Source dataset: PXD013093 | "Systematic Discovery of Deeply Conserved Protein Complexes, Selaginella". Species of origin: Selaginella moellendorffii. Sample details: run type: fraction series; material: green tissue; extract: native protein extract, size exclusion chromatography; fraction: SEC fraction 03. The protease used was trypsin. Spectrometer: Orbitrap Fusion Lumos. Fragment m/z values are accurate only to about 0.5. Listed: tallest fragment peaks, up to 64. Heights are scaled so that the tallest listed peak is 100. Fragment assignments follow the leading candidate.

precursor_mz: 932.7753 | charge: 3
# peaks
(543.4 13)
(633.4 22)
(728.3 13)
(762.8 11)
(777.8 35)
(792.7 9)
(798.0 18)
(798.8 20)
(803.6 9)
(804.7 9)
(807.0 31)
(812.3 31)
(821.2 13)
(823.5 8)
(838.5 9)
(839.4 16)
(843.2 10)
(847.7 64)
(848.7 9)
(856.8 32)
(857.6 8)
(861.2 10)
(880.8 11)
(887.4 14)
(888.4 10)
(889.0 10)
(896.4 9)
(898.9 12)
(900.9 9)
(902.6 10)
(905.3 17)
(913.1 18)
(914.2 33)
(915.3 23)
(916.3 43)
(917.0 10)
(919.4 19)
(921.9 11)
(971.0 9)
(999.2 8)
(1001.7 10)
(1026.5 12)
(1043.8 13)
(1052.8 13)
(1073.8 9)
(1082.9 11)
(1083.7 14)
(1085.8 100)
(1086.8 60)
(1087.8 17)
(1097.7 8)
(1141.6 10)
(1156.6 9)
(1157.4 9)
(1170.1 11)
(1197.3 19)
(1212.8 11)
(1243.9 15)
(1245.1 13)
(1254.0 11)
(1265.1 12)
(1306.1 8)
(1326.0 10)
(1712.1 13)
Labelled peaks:
633.4  y5+
1085.8  y9+
543.4  y9++
1156.6  y10+ +A
1243.9  y11+ +S
902.6  y16++
777.8  b14++
821.2  b15++ +S
856.8  b16++ +A
905.3  b17++ +P
1082.9  b20++ +ELI
1326.0  b24++
838.5  b8-H2O+
812.3  b15-H2O++
847.7  b16-H2O++
1073.8  b20-H2O++
1086.8  y9+ M+1
1245.1  y11+ M+1
Candidates, best first:
  VAVDDQVEHSDTQESAPELIVEEEK - 90%
Molecular formula: C117H186N30O49; Explained intensity: 43%; Cleavages seen: 7 of 24; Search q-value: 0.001; Precursor neutral mass: 2795.304 Da